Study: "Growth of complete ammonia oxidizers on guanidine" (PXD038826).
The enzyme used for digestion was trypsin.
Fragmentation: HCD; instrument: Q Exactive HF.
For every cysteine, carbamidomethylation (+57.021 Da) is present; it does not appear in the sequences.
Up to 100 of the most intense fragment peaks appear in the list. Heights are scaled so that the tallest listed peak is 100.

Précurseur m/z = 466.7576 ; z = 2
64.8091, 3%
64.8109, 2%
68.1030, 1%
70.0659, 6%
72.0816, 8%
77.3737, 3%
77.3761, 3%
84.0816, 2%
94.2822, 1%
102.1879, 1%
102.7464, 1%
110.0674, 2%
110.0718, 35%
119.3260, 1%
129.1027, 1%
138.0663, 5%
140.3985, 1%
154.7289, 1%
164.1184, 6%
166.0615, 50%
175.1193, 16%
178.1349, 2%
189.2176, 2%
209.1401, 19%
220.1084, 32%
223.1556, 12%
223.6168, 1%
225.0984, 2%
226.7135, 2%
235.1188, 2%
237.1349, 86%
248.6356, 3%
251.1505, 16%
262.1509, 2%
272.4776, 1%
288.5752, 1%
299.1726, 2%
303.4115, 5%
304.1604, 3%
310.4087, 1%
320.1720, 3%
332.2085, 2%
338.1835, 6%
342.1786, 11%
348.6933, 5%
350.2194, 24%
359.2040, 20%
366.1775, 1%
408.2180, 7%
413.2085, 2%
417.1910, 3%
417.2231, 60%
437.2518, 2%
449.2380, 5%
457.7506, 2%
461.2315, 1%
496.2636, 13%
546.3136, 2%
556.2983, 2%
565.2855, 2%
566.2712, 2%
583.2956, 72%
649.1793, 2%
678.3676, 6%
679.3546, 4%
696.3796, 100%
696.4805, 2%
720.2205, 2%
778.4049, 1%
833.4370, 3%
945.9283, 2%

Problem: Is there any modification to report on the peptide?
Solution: Modifications to report: none.

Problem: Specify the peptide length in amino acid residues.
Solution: It contains 8 residues.

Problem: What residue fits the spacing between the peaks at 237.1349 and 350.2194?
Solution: The gap amounts to 113.0845; the matching residue is leucine or isoleucine (L/I) at residue mass 113.0841.

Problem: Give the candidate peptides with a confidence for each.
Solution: VHLSHPSR
Match probability: 99%
Other possibilities: -

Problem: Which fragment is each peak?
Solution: {"Imm-P": 70.0659, "Imm-V": 72.0816, "Imm-H": 110.0718, "y1": 175.1193, "a2": 209.1401, "HL-CO internal": 223.1556, "SH internal": 225.0984, "HP internal": 235.1188, "b2": 237.1349, "y4 2+": 248.6356, "HL internal": 251.1505, "y2": 262.1509, "HLS-H2O internal": 320.1720, "b3-H2O": 332.2085, "HLS internal": 338.1835, "y3-NH3": 342.1786, "y6 2+": 348.6933, "b3": 350.2194, "y3": 359.2040, "y7-H2O 2+": 408.2180, "y7 2+": 417.2231, "b4": 437.2518, "precursor-H2O 2+": 457.7506, "y4": 496.2636, "b5-H2O": 556.2983, "y5-H2O": 565.2855, "y5-NH3": 566.2712, "y5": 583.2956, "y6-H2O": 678.3676, "y6-NH3": 679.3546, "y6": 696.3796, "y7": 833.4370}

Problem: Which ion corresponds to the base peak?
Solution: The m/z 696.3796 peak is y6, meaning the last 6 residues (LSHPSR), charge 1+.

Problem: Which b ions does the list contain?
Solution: b2, b3 and b4.

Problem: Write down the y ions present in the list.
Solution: y1, y2, y3, y4, y5, y6 and y7.